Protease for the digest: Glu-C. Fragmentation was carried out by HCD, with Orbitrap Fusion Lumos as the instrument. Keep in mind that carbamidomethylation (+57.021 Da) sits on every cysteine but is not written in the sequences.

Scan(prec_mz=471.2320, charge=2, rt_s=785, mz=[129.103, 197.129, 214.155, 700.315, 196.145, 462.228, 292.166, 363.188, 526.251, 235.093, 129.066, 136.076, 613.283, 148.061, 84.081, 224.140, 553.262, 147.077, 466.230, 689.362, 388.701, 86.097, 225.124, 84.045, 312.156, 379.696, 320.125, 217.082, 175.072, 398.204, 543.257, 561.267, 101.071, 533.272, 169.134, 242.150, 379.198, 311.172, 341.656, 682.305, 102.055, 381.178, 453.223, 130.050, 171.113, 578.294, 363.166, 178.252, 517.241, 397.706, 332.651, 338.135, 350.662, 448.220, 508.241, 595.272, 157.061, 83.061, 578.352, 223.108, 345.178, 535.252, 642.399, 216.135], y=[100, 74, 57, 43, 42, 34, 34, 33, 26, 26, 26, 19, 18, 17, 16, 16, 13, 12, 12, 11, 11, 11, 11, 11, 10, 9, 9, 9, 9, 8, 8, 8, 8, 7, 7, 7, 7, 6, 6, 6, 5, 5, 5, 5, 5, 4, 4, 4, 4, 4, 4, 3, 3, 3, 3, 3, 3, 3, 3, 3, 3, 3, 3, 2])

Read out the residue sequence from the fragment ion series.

Precursor m/z = 471.2320, charge = 2+, neutral mass = 940.449 Da.

y series, C-terminal end first, starting from the mass of water plus a proton (19.018):
y1 148.061: +129.043 = E
y2 235.093: +87.032 = S
y3 363.188: +128.095 = K
y4 526.251: +163.063 = Y
y5 613.283: +87.032 = S
y6 700.315: +87.032 = S
From the last y ion to the whole peptide (MH+): 241.14 = perhaps L/I + Q (order unknown)

Partial sequence: [241.14]SSYKSE.

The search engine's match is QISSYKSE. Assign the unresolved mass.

241.14 = QI (calculated 241.143)
Its calculated mass is 940.450 Da, and the precursor gives 940.449.

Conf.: very high
Fragment ions: {"imm E-H2O": 84.045, "imm K-NH3": 84.081, "imm L/I": 86.097, "a1": 101.071, "imm E": 102.055, "y1-H2O": 130.050, "imm Y": 136.076, "SS-CO internal": 147.077, "y1": 148.061, "SS-H2O internal": 157.061, "SS internal": 175.072, "a2": 214.155, "KS internal": 216.135, "y2-H2O": 217.082, "b2-H2O": 224.140, "b2-NH3": 225.124, "y2": 235.093, "b2": 242.150, "YK internal": 292.166, "b3-H2O": 311.172, "b3-NH3": 312.156, "SSY-H2O internal": 320.125, "SSY internal": 338.135, "y6-H2O++": 341.656, "y3-H2O": 345.178, "y6++": 350.662, "y3": 363.188, "SYK internal": 379.198, "b7-H2O++": 388.701, "b7++": 397.706, "b4-H2O": 398.204, "p-H2O++": 462.228, "SSYK internal": 466.230, "y4-H2O": 508.241, "y4": 526.251, "b5-H2O": 561.267, "y5-H2O": 595.272, "y5": 613.283, "y6-H2O": 682.305, "b6-H2O": 689.362, "y6": 700.315}